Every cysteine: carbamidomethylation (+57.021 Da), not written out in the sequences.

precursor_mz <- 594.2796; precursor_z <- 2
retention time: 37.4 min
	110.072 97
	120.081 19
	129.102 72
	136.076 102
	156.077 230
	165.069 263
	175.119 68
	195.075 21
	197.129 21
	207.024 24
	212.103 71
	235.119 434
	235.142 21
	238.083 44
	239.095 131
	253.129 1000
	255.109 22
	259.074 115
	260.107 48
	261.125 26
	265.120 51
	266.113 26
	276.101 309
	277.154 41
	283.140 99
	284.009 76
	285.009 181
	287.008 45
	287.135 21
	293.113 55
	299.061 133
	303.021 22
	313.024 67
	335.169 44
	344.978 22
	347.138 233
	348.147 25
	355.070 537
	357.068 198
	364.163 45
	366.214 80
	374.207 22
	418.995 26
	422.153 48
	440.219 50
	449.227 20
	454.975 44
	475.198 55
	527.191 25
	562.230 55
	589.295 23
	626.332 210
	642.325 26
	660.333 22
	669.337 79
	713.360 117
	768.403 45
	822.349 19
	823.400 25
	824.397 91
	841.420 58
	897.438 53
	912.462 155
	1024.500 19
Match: M(ox)QAQSPYLPH [very strong]
Calculated mass: 1186.5441 Da
Error: +0.5 ppm
Intensity explained: 57%
Bond coverage: 7 of 9
Protein: Solute carrier family 25 member 43 (SLC25A43, Q8WUT9)
Location: 229-238
Order not shown by the fragments: M1-Q2, P6-Y7
Identified fragments:
| m/z | ion |
|---|---|
| 110.07 | immonium H |
| 136.08 | immonium Y |
| 156.08 | y1 |
| 212.10 | b2-CH4SO |
| 235.12 | y2-H2O |
| 253.13 | y2 |
| 259.07 | b2-NH3 |
| 261.13 | int(PY) |
| 276.10 | b2 |
| 277.15 | int(YL) |
| 283.14 | b3-CH4SO |
| 287.14 | int(AQS) |
| 347.14 | b3 |
| 366.21 | y3 |
| 374.21 | int(PYL) |
| 475.20 | b4 |
| 562.23 | b5 |
| 626.33 | y5 |
| 713.36 | y6 |
| 822.35 | b7 |
| 824.40 | y7-NH3 |
| 841.42 | y7 |
| 912.46 | y8 |

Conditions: The sample is from Homo sapiens. Fragmentation method: HCD.